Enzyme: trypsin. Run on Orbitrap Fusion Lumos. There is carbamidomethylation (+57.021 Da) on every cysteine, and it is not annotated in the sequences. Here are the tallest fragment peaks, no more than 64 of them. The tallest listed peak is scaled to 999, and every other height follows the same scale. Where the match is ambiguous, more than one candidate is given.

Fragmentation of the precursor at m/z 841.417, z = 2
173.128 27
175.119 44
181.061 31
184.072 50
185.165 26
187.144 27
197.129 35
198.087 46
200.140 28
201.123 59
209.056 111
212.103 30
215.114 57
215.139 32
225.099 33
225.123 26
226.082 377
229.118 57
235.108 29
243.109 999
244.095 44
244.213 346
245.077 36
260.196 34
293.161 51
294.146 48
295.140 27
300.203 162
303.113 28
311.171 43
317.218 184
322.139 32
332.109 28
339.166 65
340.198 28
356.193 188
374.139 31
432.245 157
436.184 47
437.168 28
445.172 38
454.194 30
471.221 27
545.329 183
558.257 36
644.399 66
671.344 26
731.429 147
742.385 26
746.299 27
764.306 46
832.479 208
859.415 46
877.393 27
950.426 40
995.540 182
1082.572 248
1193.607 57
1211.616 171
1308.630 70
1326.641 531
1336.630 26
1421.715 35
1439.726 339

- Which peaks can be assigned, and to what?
  y2 +IK	260.196
y3 +G	317.218
y4 +D	432.245
y5 +I	545.329
y6 +V	644.399
y7 +S	731.429
y8 +T	832.479
y9 +Y	995.540
y10 +S	1082.572
y11 +E	1211.616
y12 +D	1326.641
y13 +I	1439.726
b2 +NQ	243.109
b3 +I	356.193
b4 +D	471.221
y11-18	1193.607
y12-18	1308.630
y13-18	1421.715
b2-18	225.099
b2-17	226.082
b3-17	339.166
b4-17	454.194
a2	215.114
internal-ID-28	201.123
internal-ID	229.118
internal-DE	245.077
internal-DES	332.109

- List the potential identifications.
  {"NQIDESYTSVIDGIK": 0.99}

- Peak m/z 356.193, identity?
  The signal at m/z 356.193 is annotated b3: the first 3 residues (NQI), charge 1+.

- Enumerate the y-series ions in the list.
  y2, y3, y4, y5, y6, y7, y8, y9, y10, y11, y12 and y13.